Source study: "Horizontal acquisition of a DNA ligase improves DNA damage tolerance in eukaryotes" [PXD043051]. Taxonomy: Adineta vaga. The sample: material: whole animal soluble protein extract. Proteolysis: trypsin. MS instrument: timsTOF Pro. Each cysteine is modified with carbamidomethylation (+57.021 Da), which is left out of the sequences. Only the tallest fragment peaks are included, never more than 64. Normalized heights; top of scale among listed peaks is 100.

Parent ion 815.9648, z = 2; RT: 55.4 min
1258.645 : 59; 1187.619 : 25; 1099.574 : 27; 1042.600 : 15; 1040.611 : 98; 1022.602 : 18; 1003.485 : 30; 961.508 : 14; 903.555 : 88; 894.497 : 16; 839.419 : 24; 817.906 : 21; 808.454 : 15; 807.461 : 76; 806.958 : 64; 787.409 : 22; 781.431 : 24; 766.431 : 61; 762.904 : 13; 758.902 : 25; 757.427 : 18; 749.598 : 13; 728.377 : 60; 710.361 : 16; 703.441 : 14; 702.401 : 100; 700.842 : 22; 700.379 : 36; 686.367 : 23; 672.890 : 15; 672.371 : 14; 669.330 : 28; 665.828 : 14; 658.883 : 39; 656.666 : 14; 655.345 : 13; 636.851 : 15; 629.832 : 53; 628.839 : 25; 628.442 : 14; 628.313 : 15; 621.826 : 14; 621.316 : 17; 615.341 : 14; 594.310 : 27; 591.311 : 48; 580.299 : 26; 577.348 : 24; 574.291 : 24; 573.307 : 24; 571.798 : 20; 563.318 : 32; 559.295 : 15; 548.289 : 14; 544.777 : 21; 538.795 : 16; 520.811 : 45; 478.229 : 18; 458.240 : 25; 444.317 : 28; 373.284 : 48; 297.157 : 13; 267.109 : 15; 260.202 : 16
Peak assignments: 373.284 [y3 +LIK]; 444.317 [y4 +A]; 628.442 [y6 +LA]; 903.555 [y9 +SST]; 1040.611 [y10 +H]; 520.811 [y10++]; 577.348 [y11++ +L]; 658.883 [y12++ +Y]; 702.401 [y13++ +S]; 766.431 [y14++ +Q]; 478.229 [b4]; 591.311 [b5 +L]; 728.377 [b6 +H]; 1003.485 [b9 +SST]; 1187.619 [b11 +LA]; 594.310 [b11++]; 1258.645 [b12 +A]; 629.832 [b12++]; 686.367 [b13++ +L]; 1022.602 [y10-H2O]; 757.427 [y14-H2O++]; 297.157 [b3-H2O]; 573.307 [b5-H2O]; 574.291 [b5-NH3]; 710.361 [b6-H2O]; 621.316 [b12-NH3++]; 563.318 [a5]; 700.379 [a6]; 806.958 [p-H2O++]; 807.461 [p-NH3++]
Top hit: VQSYLHSSTLAALIK [confident]
Mods: none; Elemental formula: C74H123N19O22; Theoretical neutral mass: 1629.9090 Da; Error: +3.7 ppm; Backbone bonds with an ion: 10 of 14